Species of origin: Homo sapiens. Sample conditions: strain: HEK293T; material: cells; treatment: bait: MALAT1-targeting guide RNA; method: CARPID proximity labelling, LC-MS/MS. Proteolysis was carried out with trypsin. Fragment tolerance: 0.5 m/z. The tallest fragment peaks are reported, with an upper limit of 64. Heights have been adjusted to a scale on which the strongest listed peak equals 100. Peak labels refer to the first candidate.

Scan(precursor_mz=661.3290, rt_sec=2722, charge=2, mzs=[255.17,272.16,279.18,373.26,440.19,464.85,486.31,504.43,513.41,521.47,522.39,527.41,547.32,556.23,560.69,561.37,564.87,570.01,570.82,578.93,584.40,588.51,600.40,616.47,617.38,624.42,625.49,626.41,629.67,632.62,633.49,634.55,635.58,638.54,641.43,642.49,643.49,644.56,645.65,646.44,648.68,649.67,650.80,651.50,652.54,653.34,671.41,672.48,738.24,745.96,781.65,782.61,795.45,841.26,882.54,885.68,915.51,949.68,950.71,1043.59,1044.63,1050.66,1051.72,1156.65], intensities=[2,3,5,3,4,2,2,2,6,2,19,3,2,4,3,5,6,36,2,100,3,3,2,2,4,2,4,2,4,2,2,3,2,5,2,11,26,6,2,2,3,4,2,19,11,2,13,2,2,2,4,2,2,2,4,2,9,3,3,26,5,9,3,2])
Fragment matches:
* 279.18 = y2 +LF
* 651.50 = y5 +PFQ
* 795.45 = y7 +GS
* 882.54 = y8 +S
* 1050.66 = y10 +PA
* 272.16 = b2 +DR
* 527.41 = b5 +PAS
* 584.40 = b6 +G
* 671.41 = b7 +S
* 915.51 = b9 +PF
* 1043.59 = b10 +Q
* 522.39 = b10++
* 1156.65 = b11 +L
* 578.93 = b11++
* 255.17 = b2-NH3
* 570.01 = b11-H2O++
* 643.49 = a7
* 672.48 = b7 M+1
* 1044.63 = b10 M+1
* 1051.72 = y10 M+1
Best hit: DRPASGSPFQLF
Assignment confidence: 99%
Calculated monoisotopic mass: 1320.6463 Da
Precursor mass error: -2.1 ppm
Intensity explained: 66%
Cleavages seen: 8 of 11
Protein: E3 ubiquitin-protein ligase UHRF1 (UHRF1, Q96T88)
Residues: 703-714
Neutral mass: 1320.643 Da
Specificity: one end was not made by the enzyme
Order not fixed by the main ion series: D1-R2, P3-A4, P8-F9